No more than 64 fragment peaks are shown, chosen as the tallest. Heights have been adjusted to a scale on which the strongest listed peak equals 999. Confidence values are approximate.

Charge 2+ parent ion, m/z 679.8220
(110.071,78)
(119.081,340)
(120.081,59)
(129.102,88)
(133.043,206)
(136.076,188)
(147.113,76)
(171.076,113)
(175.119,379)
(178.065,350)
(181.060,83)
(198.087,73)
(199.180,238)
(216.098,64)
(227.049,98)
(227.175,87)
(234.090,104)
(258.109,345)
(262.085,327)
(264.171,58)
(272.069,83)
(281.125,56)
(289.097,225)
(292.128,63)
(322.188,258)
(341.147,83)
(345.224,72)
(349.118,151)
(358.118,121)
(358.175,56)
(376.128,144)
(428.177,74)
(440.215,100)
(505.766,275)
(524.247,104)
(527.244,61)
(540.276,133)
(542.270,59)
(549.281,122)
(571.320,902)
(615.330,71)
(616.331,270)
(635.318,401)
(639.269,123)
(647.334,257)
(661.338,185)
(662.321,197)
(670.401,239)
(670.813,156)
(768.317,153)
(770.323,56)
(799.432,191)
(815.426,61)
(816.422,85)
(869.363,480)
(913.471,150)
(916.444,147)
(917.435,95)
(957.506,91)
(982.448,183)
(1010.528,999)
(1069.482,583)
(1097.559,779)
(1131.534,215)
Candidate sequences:
1. TC[Carbamidomethyl]SPNEVPEGIR - very high, 99%
Modifications: carbamidomethylation on C2; Formula: C55H91N17O21S; Precursor error: -0.1 ppm; Intensity explained: 41%; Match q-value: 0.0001; Stretches of unproven order: T1-C2, E6-V7, P8-E9, G10-I11
Peak identities:
(110.071,78) (?)
(119.081,340) (?)
(120.081,59) (?)
(129.102,88) (?)
(133.043,206) (Imm-C(cam))
(136.076,188) (?)
(147.113,76) (?)
(171.076,113) (?)
(175.119,379) (y1)
(178.065,350) (?)
(181.060,83) (?)
(198.087,73) (?)
(199.180,238) (?)
(216.098,64) (?)
(227.049,98) (?)
(227.175,87) (?)
(234.090,104) (a2)
(258.109,345) (?)
(262.085,327) (b2)
(264.171,58) (?)
(272.069,83) (?)
(281.125,56) (?)
(289.097,225) (?)
(292.128,63) (?)
(322.188,258) (?)
(341.147,83) (PNE internal)
(345.224,72) (y3)
(349.118,151) (b3)
(358.118,121) (?)
(358.175,56) (?)
(376.128,144) (?)
(428.177,74) (SPNE internal)
(440.215,100) (PNEV internal)
(505.766,275) (y9++)
(524.247,104) (?)
(527.244,61) (?)
(540.276,133) (y10-H2O++)
(542.270,59) (?)
(549.281,122) (y10++)
(571.320,902) (y5)
(615.330,71) (?)
(616.331,270) (?)
(635.318,401) (?)
(639.269,123) (?)
(647.334,257) (?)
(661.338,185) (?)
(662.321,197) (?)
(670.401,239) (?)
(670.813,156) (prec-H2O++)
(768.317,153) (?)
(770.323,56) (?)
(799.432,191) (y7)
(815.426,61) (?)
(816.422,85) (?)
(869.363,480) (?)
(913.471,150) (y8)
(916.444,147) (?)
(917.435,95) (?)
(957.506,91) (?)
(982.448,183) (?)
(1010.528,999) (y9)
(1069.482,583) (?)
(1097.559,779) (y10)
(1131.534,215) (?)
Looks chimeric with: C[Carbamidomethyl]QSLTEDSDFR, charge 2, m/z 679.29; its peaks: b2 (289.097), y2 (322.188), b3 (376.128), y4 (524.247), y5 (639.269), y6 (768.317), y7 (869.363), y8 (982.448), y9 (1069.482)

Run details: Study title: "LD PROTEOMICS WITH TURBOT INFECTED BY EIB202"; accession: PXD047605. The sample originates from Scophthalmus maximus. Recorded for this sample: material: liver lipid droplets; time: 48 hours post-injection; treatment: PBS injection (control). Proteins were proteolysed with trypsin. These are HCD spectra acquired on Q Exactive HF.